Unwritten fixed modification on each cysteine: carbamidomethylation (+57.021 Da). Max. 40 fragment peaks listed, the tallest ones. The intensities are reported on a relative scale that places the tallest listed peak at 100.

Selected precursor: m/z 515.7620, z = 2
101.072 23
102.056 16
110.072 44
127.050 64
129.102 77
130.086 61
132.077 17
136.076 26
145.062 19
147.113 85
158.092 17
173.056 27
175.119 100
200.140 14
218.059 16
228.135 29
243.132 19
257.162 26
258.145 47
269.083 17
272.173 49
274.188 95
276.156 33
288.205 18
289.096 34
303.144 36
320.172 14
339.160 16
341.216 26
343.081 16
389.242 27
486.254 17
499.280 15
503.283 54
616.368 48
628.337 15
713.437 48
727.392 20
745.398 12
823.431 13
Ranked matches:
#1 GDNQLNLEK (prob. 0.99)
Molecular formula: C42H71N13O17; Monoisotopic mass: 1029.5091 Da; Precursor mass error: +0.3 ppm; Intensity explained: 40%; Bonds covered: 6 of 8; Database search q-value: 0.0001; Protein: Isoleucine--tRNA ligase, cytoplasmic (Iars1, F1LS86); Residues: 1105-1113; Taxon: Rattus norvegicus; Measured neutral mass: 1029.509 Da
Ions assigned: y1 at 147.11; y2 at 276.16; y3 at 389.24; y4 at 503.28; y5 at 616.37; b2 at 173.06; y1-H2O at 129.10; y1-NH3 at 130.09; y2-H2O at 258.15; y4-NH3 at 486.25; a2 at 145.06; imm. Q at 101.07; imm. E at 102.06

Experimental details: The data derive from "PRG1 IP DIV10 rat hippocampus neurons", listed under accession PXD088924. This sample is of Rattus norvegicus origin. Experimental condition: material: primary hippocampal neurons, immunoprecipitate; time: 10 days in vitro. Proteins were proteolysed with trypsin. Measurements were performed with Q Exactive HF-X as the instrument. Multiply charged fragments may be listed at their singly charged m/z, since the data were charge-deconvoluted.